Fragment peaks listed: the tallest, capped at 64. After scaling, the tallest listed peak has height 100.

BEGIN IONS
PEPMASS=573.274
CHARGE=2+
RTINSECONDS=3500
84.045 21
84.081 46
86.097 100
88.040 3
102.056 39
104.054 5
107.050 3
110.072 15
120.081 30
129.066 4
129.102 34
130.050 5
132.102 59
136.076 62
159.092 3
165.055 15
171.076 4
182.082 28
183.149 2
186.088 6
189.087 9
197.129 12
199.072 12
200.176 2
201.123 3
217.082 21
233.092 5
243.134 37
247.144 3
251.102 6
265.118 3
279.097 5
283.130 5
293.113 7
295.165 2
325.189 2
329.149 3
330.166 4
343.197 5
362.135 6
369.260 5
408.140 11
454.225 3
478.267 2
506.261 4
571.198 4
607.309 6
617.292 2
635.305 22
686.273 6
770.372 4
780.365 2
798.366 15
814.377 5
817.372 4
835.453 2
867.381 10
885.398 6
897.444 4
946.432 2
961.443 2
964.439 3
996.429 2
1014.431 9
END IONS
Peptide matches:
#1 KVDYEYSEL - 0.99
PTMs: none
Backbone bonds with an ion: 6 of 8
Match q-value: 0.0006
Protein: N-alpha-acetyltransferase 15, NatA auxiliary subunit (NAA15, Q9BXJ9)
Location: 184-192
Organism: Homo sapiens
Neutral mass: 1144.533 Da
Order taken from the database: K1-D3
Assigned peaks: 132.102 -> y1; 343.197 -> b3; 506.261 -> b4; 635.305 -> b5; 798.366 -> b6; 885.398 -> b7; 243.134 -> y2-H2O; 330.166 -> y3-H2O; 325.189 -> b3-H2O; 617.292 -> b5-H2O; 867.381 -> b7-H2O; 996.429 -> b8-H2O; 200.176 -> a2; 478.267 -> a4; 607.309 -> a5; 770.372 -> a6; 189.087 -> internal SE-CO; 199.072 -> internal SE-H2O; 217.082 -> internal SE; 233.092 -> internal YS-H2O; 251.102 -> internal YS; 265.118 -> internal YE-CO; 279.097 -> internal DY; 293.113 -> internal YE; 408.140 -> internal DYE; 84.045 -> imm(E-H2O); 84.081 -> imm(K-NH3); 86.097 -> imm(L/I); 88.040 -> imm(D); 102.056 -> imm(E); 136.076 -> imm(Y)

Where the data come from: The specimen is from Homo sapiens. Recorded for this sample: extract: MHC class I immunoprecipitated peptides. These are peptides measured without any protease digest. The data come from orbitrap.